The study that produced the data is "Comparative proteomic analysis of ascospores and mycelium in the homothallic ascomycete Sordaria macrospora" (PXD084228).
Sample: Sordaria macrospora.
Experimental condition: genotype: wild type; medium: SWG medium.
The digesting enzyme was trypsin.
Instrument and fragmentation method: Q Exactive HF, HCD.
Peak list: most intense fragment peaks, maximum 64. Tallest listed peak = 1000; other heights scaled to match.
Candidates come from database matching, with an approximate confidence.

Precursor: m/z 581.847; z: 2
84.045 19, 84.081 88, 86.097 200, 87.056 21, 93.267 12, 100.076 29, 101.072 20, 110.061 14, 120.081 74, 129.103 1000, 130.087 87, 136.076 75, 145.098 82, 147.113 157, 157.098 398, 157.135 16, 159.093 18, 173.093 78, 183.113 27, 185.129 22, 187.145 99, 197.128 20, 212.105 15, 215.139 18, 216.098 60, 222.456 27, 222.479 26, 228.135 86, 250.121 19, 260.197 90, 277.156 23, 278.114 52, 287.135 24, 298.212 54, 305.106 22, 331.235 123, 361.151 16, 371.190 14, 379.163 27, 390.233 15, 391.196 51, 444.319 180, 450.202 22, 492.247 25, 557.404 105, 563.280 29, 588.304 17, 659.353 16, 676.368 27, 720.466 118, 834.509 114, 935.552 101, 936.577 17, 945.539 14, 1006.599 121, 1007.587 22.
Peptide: GVATNYLLALK (near certain)
Formula: C54H91N13O15 | Calculated monoisotopic mass: 1161.6758 Da | Share of listed intensity explained: 86% | Bonds covered: 9 of 10 | Source protein: NADPH--cytochrome P450 reductase (cprA, A0A8S9A135) | Residues: 483-493 | Protein's organism: Sordaria macrospora
Interpreted peaks:
84.045 19 [?], 84.081 88 [Imm-K-NH3], 86.097 200 [Imm-L/I], 87.056 21 [Imm-N], 93.267 12 [?], 100.076 29 [?], 101.072 20 [?], 110.061 14 [?], 120.081 74 [?], 129.103 1000 [a2], 130.087 87 [y1-NH3], 136.076 75 [Imm-Y], 145.098 82 [internal AT-CO], 147.113 157 [y1], 157.098 398 [b2], 157.135 16 [internal LA-CO], 159.093 18 [?], 173.093 78 [internal AT], 183.113 27 [?], 185.129 22 [internal LA], 187.145 99 [?], 197.128 20 [?], 212.105 15 [?], 215.139 18 [?], 216.098 60 [internal TN], 222.456 27 [?], 222.479 26 [?], 228.135 86 [b3], 250.121 19 [internal NY-CO], 260.197 90 [y2], 277.156 23 [internal YL], 278.114 52 [internal NY], 287.135 24 [internal ATN], 298.212 54 [internal LLA], 305.106 22 [?], 331.235 123 [y3], 361.151 16 [internal TNY-H2O], 371.190 14 [?], 379.163 27 [internal TNY], 390.233 15 [?], 391.196 51 [internal NYL], 444.319 180 [y4], 450.202 22 [internal ATNY], 492.247 25 [internal TNYL], 557.404 105 [y5], 563.280 29 [?], 588.304 17 [?], 659.353 16 [?], 676.368 27 [?], 720.466 118 [y6], 834.509 114 [y7], 935.552 101 [y8], 936.577 17 [?], 945.539 14 [?], 1006.599 121 [y9], 1007.587 22 [?].